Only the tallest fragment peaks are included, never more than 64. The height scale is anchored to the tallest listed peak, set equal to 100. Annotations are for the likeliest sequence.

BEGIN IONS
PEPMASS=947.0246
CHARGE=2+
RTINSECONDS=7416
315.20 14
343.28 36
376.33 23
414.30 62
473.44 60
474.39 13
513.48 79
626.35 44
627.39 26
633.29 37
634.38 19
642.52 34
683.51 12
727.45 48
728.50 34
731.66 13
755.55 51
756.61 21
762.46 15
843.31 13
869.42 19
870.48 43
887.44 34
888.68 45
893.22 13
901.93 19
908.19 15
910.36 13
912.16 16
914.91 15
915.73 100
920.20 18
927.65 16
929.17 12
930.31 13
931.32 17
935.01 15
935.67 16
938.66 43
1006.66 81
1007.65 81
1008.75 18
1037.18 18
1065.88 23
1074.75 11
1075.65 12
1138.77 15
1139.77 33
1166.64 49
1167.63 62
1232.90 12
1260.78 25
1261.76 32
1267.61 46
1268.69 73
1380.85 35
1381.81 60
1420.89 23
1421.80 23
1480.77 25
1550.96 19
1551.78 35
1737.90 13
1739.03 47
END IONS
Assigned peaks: 376.33 is y1 | 473.44 is y2 | 633.29 is y3 | 762.46 is y4 | 1006.66 is y6 | 1166.64 is y7 | 1267.61 is y8 | 1380.85 is y9 | 1550.96 is y11 | 343.28 is b1 | 414.30 is b2 | 513.48 is b3 | 626.35 is b4 | 727.45 is b5 | 887.44 is b6 | 1260.78 is b9 | 1420.89 is b10 | 869.42 is b6-H2O | 315.20 is a1 | 474.39 is y2 13C | 634.38 is y3 13C | 1421.80 is b10 13C
Putative peptide: (+229.16)-IAVLTC(+57.02)PFEC(+57.02)PK(+229.16) 99%
Modified residues: a TMT 6/10/11-plex tag on the N-terminus, carbamidomethylation on C6, carbamidomethylation on C10 and a TMT 6/10/11-plex tag on K12; Molecular formula: C80[13C]8H143N17[15N]2O22S2; Calculated monoisotopic mass: 1892.0306 Da; Mass error: +2.2 ppm; Share of listed intensity explained: 40%; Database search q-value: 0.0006; Protein match: T-complex protein 1 subunit epsilon (PAPYR_797, A0ABQ8UUH6); Position in protein: 248-259; Species: Paratrimastix pyriformis; Neutral mass: 1892.035 Da

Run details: The material is from Paratrimastix pyriformis. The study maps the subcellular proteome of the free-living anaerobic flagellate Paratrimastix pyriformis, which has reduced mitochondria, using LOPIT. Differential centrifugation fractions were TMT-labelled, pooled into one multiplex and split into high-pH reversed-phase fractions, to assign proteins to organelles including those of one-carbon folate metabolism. Sample conditions: material: cells; tmt channels: differential centrifugation subcellular fractions (LOPIT). Proteins were proteolysed with trypsin. Fragmentation: CID; instrument: Orbitrap Fusion. Fragment tolerance: 0.5 m/z.